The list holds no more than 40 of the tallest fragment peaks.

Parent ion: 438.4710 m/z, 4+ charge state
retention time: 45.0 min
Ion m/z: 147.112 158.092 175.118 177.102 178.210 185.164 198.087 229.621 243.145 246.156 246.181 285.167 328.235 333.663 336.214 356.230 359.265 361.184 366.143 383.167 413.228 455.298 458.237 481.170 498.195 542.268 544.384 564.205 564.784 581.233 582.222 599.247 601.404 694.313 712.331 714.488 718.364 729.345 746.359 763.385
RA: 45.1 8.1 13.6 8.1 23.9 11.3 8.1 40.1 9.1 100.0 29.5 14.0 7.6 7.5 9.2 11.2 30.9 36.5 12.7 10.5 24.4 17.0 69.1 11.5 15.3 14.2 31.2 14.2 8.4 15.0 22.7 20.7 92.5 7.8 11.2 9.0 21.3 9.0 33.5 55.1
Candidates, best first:
1) RQQEGFK[GG]GTFPDAR | 99%
Modified residues: a diglycine remnant of ubiquitin on K7
Chemical formula: C75H115N25O24
Calculated monoisotopic mass: 1749.8547 Da
Intensity explained: 41%
Bonds covered: 8 of 13
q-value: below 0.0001
Protein match: Non-POU domain-containing octamer-binding protein (NONO, Q15233)
Position in protein: 365-378
Species: Homo sapiens
Measured neutral mass: 1749.855 Da
Stretches of unproven order: R1-Q2, G5-F6, K7-F10
Interpreted peaks: y1-17 158.09; y1 175.12; y4(2+) 229.62; y2 246.16; b2 285.17; y3 361.18; b3 413.23; y4 458.24; b4 542.27; b9-18(2+) 564.78; a6 718.36; b6 746.36

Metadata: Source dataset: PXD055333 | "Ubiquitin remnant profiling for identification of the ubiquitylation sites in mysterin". Sample: Homo sapiens. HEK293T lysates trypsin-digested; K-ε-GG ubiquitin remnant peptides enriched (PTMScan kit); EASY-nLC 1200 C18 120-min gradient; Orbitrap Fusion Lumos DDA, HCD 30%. Recorded for this sample: strain: HEK293T; material: cells; genotype: mysterin RING finger mutant (H4014N) overexpression; extract: K-ε-GG ubiquitin remnant peptide enrichment. Digestion was done with trypsin. Note that the data were acquired on Orbitrap Fusion Lumos with HCD fragmentation.